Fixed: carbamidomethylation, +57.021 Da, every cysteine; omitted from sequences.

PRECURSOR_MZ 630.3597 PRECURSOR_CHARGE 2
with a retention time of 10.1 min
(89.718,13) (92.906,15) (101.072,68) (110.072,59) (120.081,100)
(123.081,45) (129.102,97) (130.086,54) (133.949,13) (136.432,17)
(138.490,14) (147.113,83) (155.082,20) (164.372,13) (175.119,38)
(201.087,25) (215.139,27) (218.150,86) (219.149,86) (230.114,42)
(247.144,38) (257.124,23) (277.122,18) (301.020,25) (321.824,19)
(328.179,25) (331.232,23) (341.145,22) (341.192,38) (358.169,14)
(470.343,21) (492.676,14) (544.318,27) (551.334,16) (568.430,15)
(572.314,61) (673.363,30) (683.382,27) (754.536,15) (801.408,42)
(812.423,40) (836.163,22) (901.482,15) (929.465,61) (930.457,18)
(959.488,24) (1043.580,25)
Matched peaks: 147.113: y_1 +K | 218.150: y_2 +A | 331.232: y_3 +L | 572.314: b_6 | 673.363: b_7 +T | 801.408: b_8 +Q | 929.465: b_9 +Q | 129.102: y_1-H2O | 130.086: y_1-NH3 | 328.179: b_7-H2O 2+ | 544.318: a_6 | 901.482: a_9 | 358.169: int TQQ | 101.072: Q immonium
Peptide candidates: {"RGGSTITQQLAK": "99%"}
Modifications: none; Theoretical neutral mass: 1258.6993 Da; Mass error: +4.4 ppm; Backbone bonds with an ion: 6 of 11; Species: Nitrospira moscoviensis; Observed mass: 1258.705 Da; Residues whose order the peaks leave open: R1-I6

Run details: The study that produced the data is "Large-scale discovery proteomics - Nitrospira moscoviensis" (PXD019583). Origin (species): Nitrospira moscoviensis. The sample: strain: M-1; genome: NZ_CP011801.1; material: cells; medium: NOB mineral salts medium with nitrite; setting: membrane bioreactor, steady state; extract: membrane protein fraction (DDM solubilised). Cleavage enzyme: trypsin. Instrument used: Q Exactive.